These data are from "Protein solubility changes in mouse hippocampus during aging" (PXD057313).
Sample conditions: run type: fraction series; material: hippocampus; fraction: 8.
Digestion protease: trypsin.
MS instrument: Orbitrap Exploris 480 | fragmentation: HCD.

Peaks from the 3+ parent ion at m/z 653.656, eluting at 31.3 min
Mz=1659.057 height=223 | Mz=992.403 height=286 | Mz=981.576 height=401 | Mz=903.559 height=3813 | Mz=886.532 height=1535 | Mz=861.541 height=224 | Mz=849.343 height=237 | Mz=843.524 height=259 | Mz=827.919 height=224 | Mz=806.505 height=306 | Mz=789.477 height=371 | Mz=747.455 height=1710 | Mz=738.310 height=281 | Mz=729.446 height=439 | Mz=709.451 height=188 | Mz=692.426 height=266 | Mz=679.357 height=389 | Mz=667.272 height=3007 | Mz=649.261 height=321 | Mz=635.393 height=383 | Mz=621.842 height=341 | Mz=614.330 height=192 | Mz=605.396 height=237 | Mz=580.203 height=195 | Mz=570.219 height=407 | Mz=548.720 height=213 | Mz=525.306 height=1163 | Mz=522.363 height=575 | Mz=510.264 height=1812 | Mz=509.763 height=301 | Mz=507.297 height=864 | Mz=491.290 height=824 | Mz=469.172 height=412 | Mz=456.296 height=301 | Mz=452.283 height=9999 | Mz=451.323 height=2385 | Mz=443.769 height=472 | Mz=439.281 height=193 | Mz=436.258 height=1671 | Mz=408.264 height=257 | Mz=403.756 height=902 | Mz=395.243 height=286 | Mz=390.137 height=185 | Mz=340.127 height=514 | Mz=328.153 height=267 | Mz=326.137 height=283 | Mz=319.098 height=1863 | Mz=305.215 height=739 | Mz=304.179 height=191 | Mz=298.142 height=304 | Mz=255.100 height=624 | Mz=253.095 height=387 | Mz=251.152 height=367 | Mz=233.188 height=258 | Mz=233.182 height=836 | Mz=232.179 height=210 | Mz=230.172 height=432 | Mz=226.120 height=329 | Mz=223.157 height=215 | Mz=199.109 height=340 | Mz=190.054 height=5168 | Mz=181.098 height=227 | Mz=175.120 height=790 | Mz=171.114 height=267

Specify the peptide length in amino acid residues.
Its length is 17 residues.

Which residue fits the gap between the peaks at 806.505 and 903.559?
The difference is 97.054, which corresponds to proline (P), residue mass 97.053.

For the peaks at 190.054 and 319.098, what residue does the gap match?
The peaks are 129.044 apart, matching glutamate (E) with residue mass 129.043.

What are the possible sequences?
1. [Acetyl]-M[Oxidation]EAPTESHDPPPRPLAR | secure, 99%

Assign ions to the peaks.
y8^2 at 452.28, b1 at 190.05, y8 at 903.56, internal PTESHD at 667.27, b2 at 319.10, y8-NH3 at 886.53, y7^2 at 403.76, y1 at 175.12, b2-CH4SO at 255.10, internal SHD at 340.13, y8-NH3^2 at 443.77, internal ESHD at 469.17, internal HD at 253.10, y7-NH3 at 789.48, y11^2 at 621.84, internal PT at 199.11, y7 at 806.51, internal EAP at 298.14, y4 at 456.30, b9-CH4SO at 992.40, y7-NH3^2 at 395.24, b3-CH4SO at 326.14, internal PT-CO at 171.11, internal PTE at 328.15, y6-NH3 at 692.43, internal PT-H2O at 181.10, y6 at 709.45, b3 at 390.14

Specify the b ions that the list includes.
b1, b2 and b3.

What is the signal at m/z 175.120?
The m/z 175.120 peak is y1, meaning the last residue (R), charge 1+.